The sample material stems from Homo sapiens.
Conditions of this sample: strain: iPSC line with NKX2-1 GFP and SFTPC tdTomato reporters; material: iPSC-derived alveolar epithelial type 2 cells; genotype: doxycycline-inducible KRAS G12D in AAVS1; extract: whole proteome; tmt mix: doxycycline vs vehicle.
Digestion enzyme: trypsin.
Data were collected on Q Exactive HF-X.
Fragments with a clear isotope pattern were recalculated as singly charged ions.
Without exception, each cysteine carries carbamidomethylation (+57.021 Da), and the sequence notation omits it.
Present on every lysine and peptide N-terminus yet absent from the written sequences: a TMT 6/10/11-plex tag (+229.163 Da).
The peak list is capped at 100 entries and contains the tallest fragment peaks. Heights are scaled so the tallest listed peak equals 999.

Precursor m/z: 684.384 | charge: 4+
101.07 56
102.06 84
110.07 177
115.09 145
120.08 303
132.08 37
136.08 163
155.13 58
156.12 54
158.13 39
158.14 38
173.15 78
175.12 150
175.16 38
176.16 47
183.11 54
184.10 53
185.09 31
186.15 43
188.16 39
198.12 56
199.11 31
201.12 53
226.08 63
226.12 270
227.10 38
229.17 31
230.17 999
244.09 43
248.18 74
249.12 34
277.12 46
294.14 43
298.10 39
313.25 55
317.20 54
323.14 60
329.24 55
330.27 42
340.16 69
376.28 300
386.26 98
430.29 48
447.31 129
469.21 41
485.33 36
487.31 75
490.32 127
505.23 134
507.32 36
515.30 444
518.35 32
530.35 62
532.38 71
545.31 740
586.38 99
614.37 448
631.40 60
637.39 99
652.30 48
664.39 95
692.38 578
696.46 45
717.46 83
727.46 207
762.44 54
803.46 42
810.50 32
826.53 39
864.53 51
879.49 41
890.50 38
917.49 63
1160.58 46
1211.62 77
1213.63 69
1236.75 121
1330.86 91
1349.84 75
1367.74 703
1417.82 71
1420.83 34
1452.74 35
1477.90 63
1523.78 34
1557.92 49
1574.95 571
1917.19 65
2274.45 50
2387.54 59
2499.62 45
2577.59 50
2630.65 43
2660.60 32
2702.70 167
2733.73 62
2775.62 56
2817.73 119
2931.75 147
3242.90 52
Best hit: SLDFPQNEPQIKNQFNK [confident]
Modified residues: only the fixed ones
Calculated monoisotopic mass: 2733.5058 Da
Intensity explained: 42%
Backbone bonds with an ion: 13 of 16
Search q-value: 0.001
From protein: Serum response factor-binding protein 1 (SRFBP1, Q8NEF9)
Measured neutral mass: 2733.507 Da
Order not shown by the fragments: P5-Q6, N7-E8, N13-Q14
Ions assigned: imm. Q at 101.07, imm. E at 102.06, imm. F at 120.08, whole tag at 230.17, b1 at 317.20, internal-PQN at 340.16, y1 at 376.28, b2 at 430.29, internal-PQNE at 469.21, y2 at 490.32, b3 at 545.31, y3 at 637.39, a4 at 664.39, b4 at 692.38, internal-PQIK at 696.46, internal-PQIKN at 810.50, y5 at 879.49, b6 at 917.49, b8 at 1160.58, y6 at 1236.75, y7 at 1349.84, y8 at 1477.90, y9-NH3 at 1557.92, y9 at 1574.95